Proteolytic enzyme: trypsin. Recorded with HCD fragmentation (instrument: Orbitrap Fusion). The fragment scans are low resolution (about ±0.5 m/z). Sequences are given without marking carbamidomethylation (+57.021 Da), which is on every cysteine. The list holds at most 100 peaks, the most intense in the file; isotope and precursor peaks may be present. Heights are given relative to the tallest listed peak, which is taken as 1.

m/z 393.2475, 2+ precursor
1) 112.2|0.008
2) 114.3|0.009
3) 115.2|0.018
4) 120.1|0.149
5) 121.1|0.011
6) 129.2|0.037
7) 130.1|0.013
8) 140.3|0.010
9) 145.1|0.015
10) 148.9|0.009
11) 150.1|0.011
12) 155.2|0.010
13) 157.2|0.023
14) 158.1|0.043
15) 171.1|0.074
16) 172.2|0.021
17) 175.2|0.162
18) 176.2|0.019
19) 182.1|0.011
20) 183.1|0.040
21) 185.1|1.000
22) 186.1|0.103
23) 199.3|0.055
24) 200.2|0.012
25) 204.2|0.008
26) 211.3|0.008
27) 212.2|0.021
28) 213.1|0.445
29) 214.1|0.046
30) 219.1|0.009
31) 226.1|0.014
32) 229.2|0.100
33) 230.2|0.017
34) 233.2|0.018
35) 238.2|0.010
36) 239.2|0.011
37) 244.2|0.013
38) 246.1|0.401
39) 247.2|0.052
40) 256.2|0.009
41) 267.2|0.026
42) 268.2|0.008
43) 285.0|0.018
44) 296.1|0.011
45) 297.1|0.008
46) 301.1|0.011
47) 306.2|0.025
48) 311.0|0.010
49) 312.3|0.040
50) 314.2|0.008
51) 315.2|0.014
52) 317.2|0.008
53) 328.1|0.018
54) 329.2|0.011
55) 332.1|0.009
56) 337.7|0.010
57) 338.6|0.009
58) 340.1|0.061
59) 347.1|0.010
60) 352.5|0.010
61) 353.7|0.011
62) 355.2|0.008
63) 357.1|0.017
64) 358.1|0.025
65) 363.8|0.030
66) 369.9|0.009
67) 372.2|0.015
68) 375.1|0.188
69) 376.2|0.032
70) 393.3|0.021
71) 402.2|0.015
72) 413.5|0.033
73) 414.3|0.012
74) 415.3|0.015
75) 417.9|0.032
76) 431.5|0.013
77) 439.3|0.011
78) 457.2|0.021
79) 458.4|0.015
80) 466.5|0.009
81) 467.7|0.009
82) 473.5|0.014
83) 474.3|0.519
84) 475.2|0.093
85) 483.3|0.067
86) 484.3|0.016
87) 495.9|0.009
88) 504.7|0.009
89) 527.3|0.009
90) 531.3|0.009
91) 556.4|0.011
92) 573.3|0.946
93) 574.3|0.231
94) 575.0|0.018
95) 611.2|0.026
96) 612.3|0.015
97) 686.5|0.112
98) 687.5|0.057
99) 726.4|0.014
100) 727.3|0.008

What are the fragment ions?
y1 +R	175.2
y2 +A	246.1
y3 +E	375.1
y4 +V	474.3
y5 +V	573.3
y6 +L	686.5
b2 +VL	213.1
b3 +V	312.3
b6 +VEA	611.2
y1-H2O	157.2
y1-NH3	158.1
y2-NH3	229.2
y3-NH3	358.1
y4-NH3	457.2
a2	185.1
y3 isotope	376.2
y4 isotope	475.2
y5 isotope	574.3
y6 isotope	687.5

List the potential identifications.
VLVVEAR (0.98)

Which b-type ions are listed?
b2, b3 and b6.